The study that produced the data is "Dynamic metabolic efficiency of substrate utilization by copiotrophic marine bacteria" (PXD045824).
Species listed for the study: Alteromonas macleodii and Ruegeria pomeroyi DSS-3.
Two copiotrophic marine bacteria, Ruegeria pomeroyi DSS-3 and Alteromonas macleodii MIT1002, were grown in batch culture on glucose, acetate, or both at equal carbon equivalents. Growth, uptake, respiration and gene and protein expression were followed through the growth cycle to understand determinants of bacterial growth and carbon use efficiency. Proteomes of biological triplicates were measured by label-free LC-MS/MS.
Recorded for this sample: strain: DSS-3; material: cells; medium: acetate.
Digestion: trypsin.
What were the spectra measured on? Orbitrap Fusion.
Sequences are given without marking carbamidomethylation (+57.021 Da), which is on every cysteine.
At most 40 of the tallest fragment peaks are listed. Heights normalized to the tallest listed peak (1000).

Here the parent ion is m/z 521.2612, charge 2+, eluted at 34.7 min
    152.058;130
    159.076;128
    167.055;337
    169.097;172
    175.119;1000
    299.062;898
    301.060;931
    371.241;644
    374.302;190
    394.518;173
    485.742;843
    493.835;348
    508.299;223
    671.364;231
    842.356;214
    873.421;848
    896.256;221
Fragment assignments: 175.119 [y1 +R], 371.241 [y3 +PV], 508.299 [y4 +H], 671.364 [y5 +Y], 873.421 [y7 +SD], 485.742 [y8++ +P], 169.097 [b2 +AP]
Assignment: APSDYHPVR, probability 0.99
Modifications: none
Elemental formula: C46H68N14O14
Calculated monoisotopic mass: 1040.5039 Da
Precursor error: +3.7 ppm
Bonds covered: 6 of 8
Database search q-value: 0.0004
Species: Ruegeria pomeroyi
Order taken from the database: S3-D4, P7-V8